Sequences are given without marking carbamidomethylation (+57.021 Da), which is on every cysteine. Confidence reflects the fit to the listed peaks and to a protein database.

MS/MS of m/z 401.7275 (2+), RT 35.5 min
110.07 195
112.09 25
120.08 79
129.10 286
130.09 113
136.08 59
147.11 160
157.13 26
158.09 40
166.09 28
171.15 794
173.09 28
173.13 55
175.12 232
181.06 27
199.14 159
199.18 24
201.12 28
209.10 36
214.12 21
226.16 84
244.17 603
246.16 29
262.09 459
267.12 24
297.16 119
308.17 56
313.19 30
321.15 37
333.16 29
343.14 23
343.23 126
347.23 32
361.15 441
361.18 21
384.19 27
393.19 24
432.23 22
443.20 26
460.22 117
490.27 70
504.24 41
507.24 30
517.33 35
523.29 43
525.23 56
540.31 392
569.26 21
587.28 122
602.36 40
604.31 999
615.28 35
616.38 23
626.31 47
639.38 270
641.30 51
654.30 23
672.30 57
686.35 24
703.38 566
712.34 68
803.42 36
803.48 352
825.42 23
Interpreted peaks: 147.11 y1, 244.17 y2, 343.23 y3, 490.27 y4, 604.31 y5, 703.38 y6, 199.14 b2, 313.19 b3, 460.22 b4, 129.10 y1-H2O, 130.09 y1-NH3, 226.16 y2-H2O, 540.31 y5-CH4SO, 587.28 y5-NH3, 639.38 y6-CH4SO, 686.35 y6-NH3, 443.20 b4-NH3, 171.15 a2, 432.23 a4, 214.12 int VN, 262.09 int NM(+15.99), 361.15 int VNM(+15.99)
Best match: VVNM(+15.99)VPK
Certainty: firm, 99%
PTMs: oxidation on M4; Formula: C35H63N9O10S; Theoretical neutral mass: 801.4419 Da; Error: -1.8 ppm; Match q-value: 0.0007; Precursor neutral mass: 801.440 Da; Order not fixed by the main ion series: none
Apparently also in the isolation window: VM(+15.99)ELAHEEAR (3+), giving 175.12 y1, 246.16 y2, 504.24 y4, 641.30 y5, 712.34 y6, 825.42 y7

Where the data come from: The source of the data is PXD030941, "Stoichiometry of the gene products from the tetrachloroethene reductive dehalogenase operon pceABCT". Protein cleavage by trypsin. Instrument: Orbitrap Exploris 480.